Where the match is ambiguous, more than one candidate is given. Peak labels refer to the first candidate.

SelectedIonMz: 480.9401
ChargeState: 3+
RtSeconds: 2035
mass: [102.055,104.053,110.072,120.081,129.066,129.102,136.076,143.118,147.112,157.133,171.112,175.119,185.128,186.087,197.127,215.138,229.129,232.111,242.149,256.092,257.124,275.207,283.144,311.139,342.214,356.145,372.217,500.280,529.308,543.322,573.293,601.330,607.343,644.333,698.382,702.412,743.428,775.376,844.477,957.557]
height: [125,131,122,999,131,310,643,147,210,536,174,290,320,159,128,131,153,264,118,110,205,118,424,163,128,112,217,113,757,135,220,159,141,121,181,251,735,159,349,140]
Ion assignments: 102.055 is imm E | 129.102 is y1-H2O | 147.112 is y1 | 186.087 is GAG internal | 242.149 is LGA internal | 257.124 is GAGA internal | 275.207 is y2 | 356.145 is PEE internal | 372.217 is y6++ | 607.343 is y12++ | 698.382 is b9 | 743.428 is y6 | 844.477 is y7 | 957.557 is y8
Top hit: GGLGAGALTPEELKK (prob. 99%)
Elemental formula: C63H109N17O21
Monoisotopic mass: 1439.7984 Da
Precursor error: +0.1 ppm
Intensity explained: 31%
Bonds covered: 6 of 14
From protein: Chitinase-like protein CLP1 (TGGT1_293770, A0A125YKR7)
Organism: Toxoplasma gondii
Observed mass: 1439.798 Da

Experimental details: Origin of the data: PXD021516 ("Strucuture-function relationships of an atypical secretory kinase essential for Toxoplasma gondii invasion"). The sample derives from Toxoplasma gondii GT1. Digestion: trypsin. Instrument of acquisition: Q Exactive Plus.